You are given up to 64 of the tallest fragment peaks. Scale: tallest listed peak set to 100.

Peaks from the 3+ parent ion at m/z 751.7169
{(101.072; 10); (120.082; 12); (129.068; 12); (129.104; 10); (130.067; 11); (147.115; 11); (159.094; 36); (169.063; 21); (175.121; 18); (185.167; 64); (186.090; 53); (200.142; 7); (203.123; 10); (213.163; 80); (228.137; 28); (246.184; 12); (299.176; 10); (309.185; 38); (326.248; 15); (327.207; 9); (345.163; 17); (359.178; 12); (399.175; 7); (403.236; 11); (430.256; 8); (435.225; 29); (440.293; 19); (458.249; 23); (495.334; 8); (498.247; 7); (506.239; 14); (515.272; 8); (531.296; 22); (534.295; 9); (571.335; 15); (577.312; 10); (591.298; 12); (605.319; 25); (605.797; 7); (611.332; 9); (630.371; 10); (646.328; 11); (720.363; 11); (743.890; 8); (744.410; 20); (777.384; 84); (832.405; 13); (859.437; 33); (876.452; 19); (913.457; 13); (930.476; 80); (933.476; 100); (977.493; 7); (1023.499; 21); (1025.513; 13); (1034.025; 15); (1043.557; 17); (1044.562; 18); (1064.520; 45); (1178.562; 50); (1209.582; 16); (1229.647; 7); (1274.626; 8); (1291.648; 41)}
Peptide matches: {"GQLEATHTGQWIADNVQLDR isolated at M+1": "fairly confident, 90%"}
Theoretical neutral mass: 2251.0982 Da
Order taken from the database: G1-Q2, E4-Q10, L18-D19
Ions assigned:
101.072 immonium Q
159.094 immonium W
169.063 b2-NH3
175.121 y1
186.090 b2
299.176 b3
403.236 y3
531.296 y4
630.371 y5
744.410 y6
859.437 y7
913.457 y8-NH3
930.476 y8
977.493 y17 2+
1023.499 b10
1025.513 y18-NH3 2+
1034.025 y18 2+
1043.557 y9
1044.562 y9 iso1
1209.582 b11
1229.647 y10
Looks chimeric with: IVLNMGVGDAVSNSK (2+), giving y1 147.115, b2 213.163, b3 326.248, y4 435.225, b4 440.293, y5 534.295, b5 571.335, y7 720.363, y8 777.384, y9 876.452, y10 933.476, y11 1064.520, y12 1178.562, y13 1291.648

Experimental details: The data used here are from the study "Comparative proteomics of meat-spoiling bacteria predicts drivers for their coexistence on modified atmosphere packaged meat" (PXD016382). The sample: material: bacterial cells; medium: meat simulation medium; time: exponential growth phase. Enzymatic digestion was performed using trypsin. Spectra from Q Exactive HF-X, fragmentation method HCD.